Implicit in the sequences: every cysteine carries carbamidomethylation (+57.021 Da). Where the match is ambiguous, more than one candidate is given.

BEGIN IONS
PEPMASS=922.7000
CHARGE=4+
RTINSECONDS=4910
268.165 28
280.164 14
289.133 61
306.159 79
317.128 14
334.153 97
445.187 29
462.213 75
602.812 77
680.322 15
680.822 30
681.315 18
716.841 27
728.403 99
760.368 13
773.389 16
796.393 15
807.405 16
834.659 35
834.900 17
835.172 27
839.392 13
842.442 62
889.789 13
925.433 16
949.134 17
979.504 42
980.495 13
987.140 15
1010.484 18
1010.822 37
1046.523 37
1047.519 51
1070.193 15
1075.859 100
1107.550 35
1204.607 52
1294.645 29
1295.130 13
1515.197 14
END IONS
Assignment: WFQPVANAADAEAVRGAQDVAGGSNPGAHNPSANLAR via the M+1 peak
Probability correct: 80%
Could also be: WFQPVAN(+0.98)AADAEAVRGAQDVAGGSNPGAHNPSANLAR [5%]; none of these [15%]
From protein: Insulin receptor substrate 4 (IRS4, O14654)
Position in protein: 1162-1198
Species: Homo sapiens
Measured neutral mass: 3686.771 Da (M+1 peak)
Explained peaks (best match): 728.40 = y7, 842.44 = y8, 979.50 = y9, 1107.55 = y11, 1204.61 = y12, 602.81 = y12(2+), 760.37 = y16(2+), 796.39 = y25(3+), 1010.48 = y32(3+), 1075.86 = y34(3+), 334.15 = b2, 462.21 = b3, 987.14 = b30(3+), 445.19 = b3-NH3, 306.16 = a2, 268.17 = int PVA, 1010.82 = y32(3+) 13C

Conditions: This sample is of Homo sapiens origin. Recorded for this sample: material: cultured cells; fraction: HILIC fraction 13. Enzyme: trypsin. The fragmentation method was HCD.